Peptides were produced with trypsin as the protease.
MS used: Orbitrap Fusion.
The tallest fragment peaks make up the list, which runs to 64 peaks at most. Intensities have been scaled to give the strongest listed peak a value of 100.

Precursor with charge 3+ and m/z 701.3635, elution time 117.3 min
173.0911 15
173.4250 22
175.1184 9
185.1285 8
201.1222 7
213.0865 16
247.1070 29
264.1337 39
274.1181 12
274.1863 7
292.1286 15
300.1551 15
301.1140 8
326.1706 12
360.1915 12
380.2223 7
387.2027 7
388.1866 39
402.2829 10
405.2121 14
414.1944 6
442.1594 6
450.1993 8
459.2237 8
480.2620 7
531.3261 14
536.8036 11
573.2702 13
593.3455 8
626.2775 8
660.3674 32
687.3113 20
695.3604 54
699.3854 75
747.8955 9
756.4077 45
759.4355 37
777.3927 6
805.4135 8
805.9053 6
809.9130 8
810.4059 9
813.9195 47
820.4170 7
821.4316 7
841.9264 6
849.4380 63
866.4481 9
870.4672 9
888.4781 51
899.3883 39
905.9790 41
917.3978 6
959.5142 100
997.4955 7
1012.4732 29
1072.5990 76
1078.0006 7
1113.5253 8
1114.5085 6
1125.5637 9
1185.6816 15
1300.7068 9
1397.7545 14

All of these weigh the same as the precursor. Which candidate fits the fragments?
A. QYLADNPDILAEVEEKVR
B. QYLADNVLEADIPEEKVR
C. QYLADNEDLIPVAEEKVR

A, peptide QYLADNPDILAEVEEKVR.

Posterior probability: 99%
Fragment matches: 175.1184 [y1], 185.1285 [LA internal], 213.0865 [PD internal], 264.1337 [a2], 274.1181 [b2-H2O], 274.1863 [y2], 292.1286 [b2], 300.1551 [LAD internal], 301.1140 [ADN internal], 326.1706 [PDI internal], 380.2223 [y6++], 387.2027 [b3-H2O], 388.1866 [b3-NH3], 402.2829 [y3], 405.2121 [b3], 442.1594 [DNPD internal], 459.2237 [b4-NH3], 480.2620 [y8++], 531.3261 [y4], 536.8036 [y9++], 573.2702 [b5-H2O], 593.3455 [y10++], 660.3674 [y5], 687.3113 [b6-H2O], 695.3604 [precursor-H2O+++], 699.3854 [y12++], 747.8955 [y13-NH3++], 756.4077 [y13++], 759.4355 [y6], 805.4135 [y14-NH3++], 813.9195 [y14++], 849.4380 [y15++], 870.4672 [y7-H2O], 888.4781 [y7], 899.3883 [b8-H2O], 905.9790 [y16++], 917.3978 [b8], 959.5142 [y8], 1012.4732 [b9-H2O], 1072.5990 [y9], 1125.5637 [b10-H2O], 1185.6816 [y10], 1300.7068 [y11], 1397.7545 [y12]